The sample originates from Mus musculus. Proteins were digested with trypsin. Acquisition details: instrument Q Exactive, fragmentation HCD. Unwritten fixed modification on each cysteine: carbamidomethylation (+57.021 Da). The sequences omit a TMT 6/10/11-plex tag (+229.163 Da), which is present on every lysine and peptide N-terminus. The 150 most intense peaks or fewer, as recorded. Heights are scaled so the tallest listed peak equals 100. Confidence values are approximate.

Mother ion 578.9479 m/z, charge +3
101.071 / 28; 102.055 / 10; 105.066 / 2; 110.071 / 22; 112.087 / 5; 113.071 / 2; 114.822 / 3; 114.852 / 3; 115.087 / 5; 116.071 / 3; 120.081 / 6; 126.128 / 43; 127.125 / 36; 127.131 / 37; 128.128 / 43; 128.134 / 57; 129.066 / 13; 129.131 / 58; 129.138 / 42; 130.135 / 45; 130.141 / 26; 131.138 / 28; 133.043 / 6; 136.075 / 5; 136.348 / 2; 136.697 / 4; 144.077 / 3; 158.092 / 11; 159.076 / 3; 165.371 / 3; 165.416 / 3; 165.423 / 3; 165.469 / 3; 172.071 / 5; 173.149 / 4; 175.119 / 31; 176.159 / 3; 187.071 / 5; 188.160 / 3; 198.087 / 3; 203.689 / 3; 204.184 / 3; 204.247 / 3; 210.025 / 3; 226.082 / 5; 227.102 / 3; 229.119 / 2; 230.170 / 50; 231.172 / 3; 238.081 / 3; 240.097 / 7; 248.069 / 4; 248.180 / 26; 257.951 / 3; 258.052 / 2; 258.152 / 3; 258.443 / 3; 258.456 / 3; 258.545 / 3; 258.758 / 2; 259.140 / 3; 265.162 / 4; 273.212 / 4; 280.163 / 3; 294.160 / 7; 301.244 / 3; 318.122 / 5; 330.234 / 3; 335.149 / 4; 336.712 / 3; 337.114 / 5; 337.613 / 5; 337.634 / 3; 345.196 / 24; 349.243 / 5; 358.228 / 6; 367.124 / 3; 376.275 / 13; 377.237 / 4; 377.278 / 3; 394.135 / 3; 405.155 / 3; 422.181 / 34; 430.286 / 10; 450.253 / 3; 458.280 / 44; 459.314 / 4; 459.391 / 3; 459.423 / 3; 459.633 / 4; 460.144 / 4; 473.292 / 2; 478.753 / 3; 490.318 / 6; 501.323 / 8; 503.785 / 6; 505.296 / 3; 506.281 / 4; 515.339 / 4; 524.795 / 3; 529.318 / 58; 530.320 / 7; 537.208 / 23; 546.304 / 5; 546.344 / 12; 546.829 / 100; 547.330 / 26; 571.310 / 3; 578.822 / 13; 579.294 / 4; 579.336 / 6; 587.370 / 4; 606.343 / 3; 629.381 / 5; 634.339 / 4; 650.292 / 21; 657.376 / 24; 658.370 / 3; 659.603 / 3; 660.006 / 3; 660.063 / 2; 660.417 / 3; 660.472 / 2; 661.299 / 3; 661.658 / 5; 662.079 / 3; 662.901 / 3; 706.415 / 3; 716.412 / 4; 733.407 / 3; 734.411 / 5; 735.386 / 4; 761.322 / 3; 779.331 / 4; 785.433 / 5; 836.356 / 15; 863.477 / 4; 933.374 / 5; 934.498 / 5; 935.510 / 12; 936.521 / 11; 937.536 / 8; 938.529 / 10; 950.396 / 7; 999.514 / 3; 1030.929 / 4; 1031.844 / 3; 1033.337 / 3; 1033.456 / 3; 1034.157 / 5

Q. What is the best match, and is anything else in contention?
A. DLAQQNGELDSCR - 99%

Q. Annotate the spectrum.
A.
- 101.071: Q immonium
- 102.055: E immonium
- 112.087: R-NH3 immonium
- 126.128: reporter ion
- 127.125: reporter ion
- 127.131: reporter ion
- 128.128: reporter ion
- 128.134: reporter ion
- 129.131: reporter ion
- 129.138: reporter ion
- 130.135: reporter ion
- 130.141: reporter ion
- 131.138: reporter ion
- 133.043: C(cam) immonium
- 158.092: y1-NH3
- 175.119: y1
- 230.170: tag ion
- 231.172: tag ion+i
- 318.122: y2-NH3
- 335.149: y2
- 345.196: b1
- 405.155: y3-NH3
- 422.181: y3
- 430.286: a2
- 458.280: b2
- 501.323: a3
- 529.318: b3
- 530.320: b3+i
- 537.208: y4
- 629.381: a4
- 650.292: y5
- 657.376: b4
- 761.322: y6-H2O
- 779.331: y6
- 785.433: b5
- 836.356: y7
- 933.374: y8-NH3
- 950.396: y8

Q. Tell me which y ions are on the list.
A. y1, y2, y3, y4, y5, y6, y7 and y8.

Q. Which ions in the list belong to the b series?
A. b1, b2, b3, b4 and b5.

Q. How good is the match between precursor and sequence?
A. By calculation the m/z is 578.9475, which means an error of +0.8 ppm.

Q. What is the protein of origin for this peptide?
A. Centrosomal protein of 170 kDa protein B (Cep170b, Q80U49), residues 197 to 209.